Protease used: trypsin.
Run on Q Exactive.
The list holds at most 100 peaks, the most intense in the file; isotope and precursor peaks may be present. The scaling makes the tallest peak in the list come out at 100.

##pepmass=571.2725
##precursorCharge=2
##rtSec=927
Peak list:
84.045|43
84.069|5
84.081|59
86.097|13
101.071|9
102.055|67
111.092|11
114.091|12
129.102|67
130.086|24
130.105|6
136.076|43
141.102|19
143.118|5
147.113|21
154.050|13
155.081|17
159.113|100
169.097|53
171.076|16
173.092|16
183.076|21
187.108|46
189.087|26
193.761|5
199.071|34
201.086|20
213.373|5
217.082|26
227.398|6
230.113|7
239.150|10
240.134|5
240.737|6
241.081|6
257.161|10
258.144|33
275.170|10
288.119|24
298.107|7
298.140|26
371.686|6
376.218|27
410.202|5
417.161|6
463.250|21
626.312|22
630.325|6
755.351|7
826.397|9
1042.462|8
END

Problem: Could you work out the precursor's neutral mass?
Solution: With 1.00728 as the proton mass, (m/z − 1.00728) × 2 = 1140.530 Da.

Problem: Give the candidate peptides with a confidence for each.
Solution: VSEAEYSTQK
ID confidence: 99%
Also possible: none

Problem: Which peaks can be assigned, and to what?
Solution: 147.113 y1, 275.170 y2, 376.218 y3, 463.250 y4, 626.312 y5, 755.351 y6, 826.397 y7, 1042.462 y9, 187.108 b2, 129.102 y1-H2O, 130.086 y1-NH3, 257.161 y2-H2O, 258.144 y2-NH3, 169.097 b2-H2O, 298.140 b3-H2O, 159.113 a2, 171.076 int ST-H2O, 173.092 int EA-CO, 183.076 int EA-H2O, 189.087 int ST, 199.071 int SE-H2O, 201.086 int EA, 217.082 int SE, 230.113 int TQ, 288.119 int SEA, 417.161 int SEAE, 84.045 imm(E-H2O), 84.081 imm(K-NH3), 101.071 imm(Q), 102.055 imm(E), 136.076 imm(Y), 130.105 y1-H2O iso1